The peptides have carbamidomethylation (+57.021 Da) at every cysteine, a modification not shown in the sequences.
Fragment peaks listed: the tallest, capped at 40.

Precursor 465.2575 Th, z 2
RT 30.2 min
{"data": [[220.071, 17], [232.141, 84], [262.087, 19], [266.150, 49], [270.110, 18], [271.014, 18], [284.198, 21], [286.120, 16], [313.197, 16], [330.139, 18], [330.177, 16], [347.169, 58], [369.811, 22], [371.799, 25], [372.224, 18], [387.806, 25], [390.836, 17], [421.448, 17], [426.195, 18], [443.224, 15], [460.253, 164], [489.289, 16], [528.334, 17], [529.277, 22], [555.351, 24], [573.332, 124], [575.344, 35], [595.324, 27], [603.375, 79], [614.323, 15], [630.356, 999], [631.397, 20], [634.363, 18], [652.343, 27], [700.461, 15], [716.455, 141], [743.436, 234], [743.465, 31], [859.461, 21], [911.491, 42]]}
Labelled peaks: 232.141 [y2], 347.169 [y3], 460.253 [y4], 573.332 [y5], 630.356 [y6], 743.436 [y7], 372.224 [y7++], 330.139 [y3-NH3], 443.224 [y4-NH3], 284.198 [int. IGL]
Matches:
* ADIGLLDGR	almost certain
Chemical formula: C39H68N12O14 | Calculated monoisotopic mass: 928.4978 Da | Protein match: Urease subunit alpha 1 (ureC1, Q93T81) | Residues: 86-94 | Precursor neutral mass: 928.500 Da | Residues whose order the peaks leave open: A1-D2, G8-R9

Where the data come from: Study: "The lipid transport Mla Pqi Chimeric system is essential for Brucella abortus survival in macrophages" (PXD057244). The sample was sourced from Brucella abortus. Recorded for this sample: material: cell lysate; extract: Strep-tag affinity pull-down of MpcA (MagStrep XT beads). Digestion of the proteins employed trypsin. Spectra were acquired on timsTOF Pro.